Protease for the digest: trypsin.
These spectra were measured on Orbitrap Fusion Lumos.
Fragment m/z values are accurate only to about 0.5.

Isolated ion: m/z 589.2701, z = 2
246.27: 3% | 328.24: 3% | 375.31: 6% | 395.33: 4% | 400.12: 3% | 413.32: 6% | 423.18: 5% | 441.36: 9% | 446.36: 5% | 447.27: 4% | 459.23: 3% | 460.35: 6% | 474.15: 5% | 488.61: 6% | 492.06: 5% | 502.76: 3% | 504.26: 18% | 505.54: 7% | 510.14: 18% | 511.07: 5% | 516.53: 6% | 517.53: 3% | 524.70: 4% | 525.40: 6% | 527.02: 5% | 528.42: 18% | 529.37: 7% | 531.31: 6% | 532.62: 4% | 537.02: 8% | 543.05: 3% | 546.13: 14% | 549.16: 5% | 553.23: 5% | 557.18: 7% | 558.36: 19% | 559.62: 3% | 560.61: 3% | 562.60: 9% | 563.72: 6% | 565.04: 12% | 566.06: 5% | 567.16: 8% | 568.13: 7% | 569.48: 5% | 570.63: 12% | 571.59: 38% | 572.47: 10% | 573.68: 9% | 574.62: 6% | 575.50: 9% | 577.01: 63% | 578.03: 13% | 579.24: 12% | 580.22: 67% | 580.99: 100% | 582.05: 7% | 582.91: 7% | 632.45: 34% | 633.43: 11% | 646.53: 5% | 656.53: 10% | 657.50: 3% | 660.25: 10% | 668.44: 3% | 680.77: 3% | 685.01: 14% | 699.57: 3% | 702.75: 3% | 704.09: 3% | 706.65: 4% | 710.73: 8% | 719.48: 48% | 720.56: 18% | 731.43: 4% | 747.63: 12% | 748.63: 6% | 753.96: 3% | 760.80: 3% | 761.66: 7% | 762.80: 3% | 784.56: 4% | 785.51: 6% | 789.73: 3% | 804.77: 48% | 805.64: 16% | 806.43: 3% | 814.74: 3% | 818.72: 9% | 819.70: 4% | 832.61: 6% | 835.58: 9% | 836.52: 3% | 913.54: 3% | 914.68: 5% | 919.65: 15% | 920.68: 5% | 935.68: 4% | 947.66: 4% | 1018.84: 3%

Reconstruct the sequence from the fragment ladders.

With m/z 589.2701 and charge 2+, the precursor has a neutral mass of 1176.526 Da.

y ladder (C-terminus first), start = water + proton (19.018):
y2 246.27: +227.25 = a gap consistent with A + R, or K/Q + V, or L/I + N
y3 375.31: +129.04 = E
y4 504.26: +128.95 = E
y5 575.50: +71.24 = A
y6 632.45: +56.95 = G
y7 719.48: +87.03 = S
y8 832.61: +113.13 = L/I
y9 919.65: +87.04 = S
How far from the last y ion to MH+? 257.88 = perhaps E + E

From these steps alone: {257.88}SLSGAEE{227.25}. L stands for leucine or isoleucine, which have the same mass.

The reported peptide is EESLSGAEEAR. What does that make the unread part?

257.88: EE, 258.085 by calculation
227.25: AR, 227.138 by calculation
Peptide mass: 1176.526 Da (calculated).

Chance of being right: 0.99
Ion assignments: parent-H2O++ at 580.22, y7+ at 719.48, y6+ at 632.45, y5-NH3+ at 558.36, b5-H2O+ at 528.42, y4+ at 504.26, y7+ 13C at 720.56, y9+ at 919.65, y6+ 13C at 633.43, b7-H2O+ at 656.53, b4-H2O+ at 441.36, y5+ at 575.50, b5-H2O+ 13C at 529.37, y8+ at 832.61, b8-H2O+ at 785.51, y3+ at 375.31, y9+ 13C at 920.68, b3-H2O+ at 328.24, y2+ at 246.27, b4+ at 459.23, b7-H2O+ 13C at 657.50